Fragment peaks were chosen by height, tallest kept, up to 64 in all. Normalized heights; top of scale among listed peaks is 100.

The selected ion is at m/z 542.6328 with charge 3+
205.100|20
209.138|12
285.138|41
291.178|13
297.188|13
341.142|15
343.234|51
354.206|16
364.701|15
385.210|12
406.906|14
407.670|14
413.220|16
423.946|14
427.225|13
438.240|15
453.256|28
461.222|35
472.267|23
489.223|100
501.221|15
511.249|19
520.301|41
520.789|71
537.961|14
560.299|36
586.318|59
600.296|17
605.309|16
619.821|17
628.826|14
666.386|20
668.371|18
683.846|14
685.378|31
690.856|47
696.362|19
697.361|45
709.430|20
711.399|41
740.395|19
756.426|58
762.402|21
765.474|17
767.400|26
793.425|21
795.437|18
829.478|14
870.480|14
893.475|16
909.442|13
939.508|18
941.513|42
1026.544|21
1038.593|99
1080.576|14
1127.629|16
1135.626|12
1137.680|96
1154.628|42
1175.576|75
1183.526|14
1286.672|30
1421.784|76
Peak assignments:
- y3, 343.234
- y5, 586.318
- y6, 685.378
- y7, 756.426
- y9, 1038.593
- y10, 1137.680
- y12, 1421.784
- y12++, 711.399
- b2, 205.100
- b4, 489.223
- b8, 941.513
- b9++, 520.789
- b10, 1154.628
- b12++, 690.856
- b13++, 740.395
- y6-NH3, 668.371
- b7-NH3++, 427.225
Best hit: GFFHVPK(cam)AVNEPVK
Estimated probability: 0.75
Neutral mass: 1624.877 Da

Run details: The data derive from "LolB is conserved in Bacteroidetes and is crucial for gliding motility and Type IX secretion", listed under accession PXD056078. Source organism: Flavobacterium johnsoniae. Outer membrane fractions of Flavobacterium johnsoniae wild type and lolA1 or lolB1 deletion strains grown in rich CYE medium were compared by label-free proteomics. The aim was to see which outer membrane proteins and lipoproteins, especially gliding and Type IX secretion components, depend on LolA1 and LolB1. Digestion: trypsin. Spectra were acquired on timsTOF Pro.